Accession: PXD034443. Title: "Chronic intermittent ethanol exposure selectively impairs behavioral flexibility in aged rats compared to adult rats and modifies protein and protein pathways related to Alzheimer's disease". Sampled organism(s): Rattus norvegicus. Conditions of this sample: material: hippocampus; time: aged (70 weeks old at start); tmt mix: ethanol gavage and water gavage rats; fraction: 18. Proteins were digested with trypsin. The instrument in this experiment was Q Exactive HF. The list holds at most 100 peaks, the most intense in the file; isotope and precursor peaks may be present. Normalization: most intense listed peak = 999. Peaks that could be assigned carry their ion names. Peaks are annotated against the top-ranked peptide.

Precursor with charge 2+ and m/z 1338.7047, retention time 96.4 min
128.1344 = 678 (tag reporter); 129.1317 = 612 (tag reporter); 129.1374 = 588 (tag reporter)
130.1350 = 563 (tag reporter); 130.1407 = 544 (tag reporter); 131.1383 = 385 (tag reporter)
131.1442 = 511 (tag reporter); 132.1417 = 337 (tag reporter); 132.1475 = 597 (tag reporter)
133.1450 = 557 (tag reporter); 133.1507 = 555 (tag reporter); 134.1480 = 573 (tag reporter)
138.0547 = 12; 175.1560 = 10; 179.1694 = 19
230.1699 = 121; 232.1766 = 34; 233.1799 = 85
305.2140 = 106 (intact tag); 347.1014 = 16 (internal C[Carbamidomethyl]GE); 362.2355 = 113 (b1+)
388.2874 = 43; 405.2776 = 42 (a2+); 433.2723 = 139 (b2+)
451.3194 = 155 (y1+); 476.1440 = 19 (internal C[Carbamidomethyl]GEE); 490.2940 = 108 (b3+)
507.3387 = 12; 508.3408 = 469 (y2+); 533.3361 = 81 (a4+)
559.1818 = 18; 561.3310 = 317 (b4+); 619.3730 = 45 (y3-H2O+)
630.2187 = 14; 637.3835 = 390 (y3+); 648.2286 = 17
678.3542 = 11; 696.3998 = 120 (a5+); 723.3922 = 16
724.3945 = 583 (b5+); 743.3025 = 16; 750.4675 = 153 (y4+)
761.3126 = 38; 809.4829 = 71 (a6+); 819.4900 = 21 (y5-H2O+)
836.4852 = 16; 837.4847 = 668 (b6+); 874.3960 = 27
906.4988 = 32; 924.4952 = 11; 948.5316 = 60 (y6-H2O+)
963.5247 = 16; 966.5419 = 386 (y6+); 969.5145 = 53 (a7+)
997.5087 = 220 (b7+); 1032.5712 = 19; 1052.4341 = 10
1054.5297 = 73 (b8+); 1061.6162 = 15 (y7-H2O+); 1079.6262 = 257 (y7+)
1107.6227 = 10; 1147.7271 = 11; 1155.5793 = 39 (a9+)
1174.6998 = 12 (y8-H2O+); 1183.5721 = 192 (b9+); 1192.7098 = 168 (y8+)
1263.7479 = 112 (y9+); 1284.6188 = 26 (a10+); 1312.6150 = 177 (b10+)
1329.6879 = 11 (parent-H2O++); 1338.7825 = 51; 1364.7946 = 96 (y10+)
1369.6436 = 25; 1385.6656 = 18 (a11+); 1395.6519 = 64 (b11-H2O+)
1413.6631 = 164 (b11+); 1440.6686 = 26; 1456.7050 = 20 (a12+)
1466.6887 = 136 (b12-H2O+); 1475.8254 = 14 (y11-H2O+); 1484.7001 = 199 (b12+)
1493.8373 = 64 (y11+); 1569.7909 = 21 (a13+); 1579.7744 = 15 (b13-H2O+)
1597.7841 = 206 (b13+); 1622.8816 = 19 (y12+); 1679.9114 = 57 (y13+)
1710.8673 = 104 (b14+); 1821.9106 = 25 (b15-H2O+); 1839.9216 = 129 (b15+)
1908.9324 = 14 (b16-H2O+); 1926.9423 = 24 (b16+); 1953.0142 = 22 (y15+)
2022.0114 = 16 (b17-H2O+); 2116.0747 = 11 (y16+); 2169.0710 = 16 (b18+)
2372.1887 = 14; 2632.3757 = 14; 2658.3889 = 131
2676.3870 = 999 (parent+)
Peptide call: [TMTpro]-GAGAYIC[Carbamidomethyl]GEETALIESIEGK[TMTpro]
Confidence: confident, 99%
Competing matches: none in contention
Modifications: a TMTpro tag on the N-terminus, carbamidomethylation on C7 and a TMTpro tag on K20
Formula: C104[13C]14H192N24[15N]4O39S
Calculated mass: 2675.3973 Da
Cleavages seen: 19 of 19
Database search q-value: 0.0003
Stretches of unproven order: none